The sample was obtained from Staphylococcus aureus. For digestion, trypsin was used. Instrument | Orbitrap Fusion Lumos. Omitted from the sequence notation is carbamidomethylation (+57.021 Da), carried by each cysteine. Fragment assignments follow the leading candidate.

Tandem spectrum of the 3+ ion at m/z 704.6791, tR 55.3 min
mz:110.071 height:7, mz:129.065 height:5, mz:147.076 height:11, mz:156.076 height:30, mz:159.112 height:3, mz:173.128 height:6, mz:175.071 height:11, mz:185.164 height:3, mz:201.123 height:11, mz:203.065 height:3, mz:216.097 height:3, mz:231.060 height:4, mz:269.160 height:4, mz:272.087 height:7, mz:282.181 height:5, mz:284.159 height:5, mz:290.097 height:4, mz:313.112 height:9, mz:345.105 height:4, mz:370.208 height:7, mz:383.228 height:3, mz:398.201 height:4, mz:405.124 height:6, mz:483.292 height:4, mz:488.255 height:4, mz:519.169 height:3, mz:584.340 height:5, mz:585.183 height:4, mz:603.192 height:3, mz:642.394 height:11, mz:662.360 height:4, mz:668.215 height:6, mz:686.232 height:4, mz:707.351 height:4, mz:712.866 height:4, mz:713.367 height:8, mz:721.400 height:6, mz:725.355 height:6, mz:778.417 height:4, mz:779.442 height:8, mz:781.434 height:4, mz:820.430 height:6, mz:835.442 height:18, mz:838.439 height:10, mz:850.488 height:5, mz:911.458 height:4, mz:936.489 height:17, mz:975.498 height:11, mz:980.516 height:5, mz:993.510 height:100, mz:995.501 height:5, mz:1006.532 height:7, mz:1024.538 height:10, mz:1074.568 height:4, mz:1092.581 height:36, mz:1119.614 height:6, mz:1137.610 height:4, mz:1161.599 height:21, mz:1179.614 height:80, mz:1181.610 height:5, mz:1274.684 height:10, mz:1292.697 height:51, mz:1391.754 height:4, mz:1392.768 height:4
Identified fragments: 156.076 y1 +H | 269.160 y2 +L | 370.208 y3 +T | 483.292 y4 +L | 584.340 y5 +T | 721.400 y6 +H | 778.417 y7 +G | 835.442 y8 +G | 936.489 y9 +T | 993.510 y10 +G | 1092.581 y11 +V | 1179.614 y12 +S | 1292.697 y13 +L | 1391.754 y14 +V | 175.071 b2 +SS | 290.097 b3 +D | 405.124 b4 +D | 519.169 b5 +N | 975.498 y10-H2O | 488.255 y10-H2O++ | 1074.568 y11-H2O | 1161.599 y12-H2O | 1274.684 y13-H2O | 272.087 b3-H2O | 603.192 b6-NH3 | 147.076 a2 | 173.128 int. TV-CO | 201.123 int. TV | 203.065 int. SD | 216.097 int. NT | 231.060 int. DD | 345.105 int. DDN | 110.071 Imm-H | 1392.768 y14 M+1
Proposed peptide: SSDDNTTVLSVGTGGHTLTLH
Conf.: high
Monoisotopic mass: 2111.0131 Da
Precursor mass error: +1.1 ppm
Matched intensity: 75%
Cleavages seen: 18 of 20
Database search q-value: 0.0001
Stretches of unproven order: none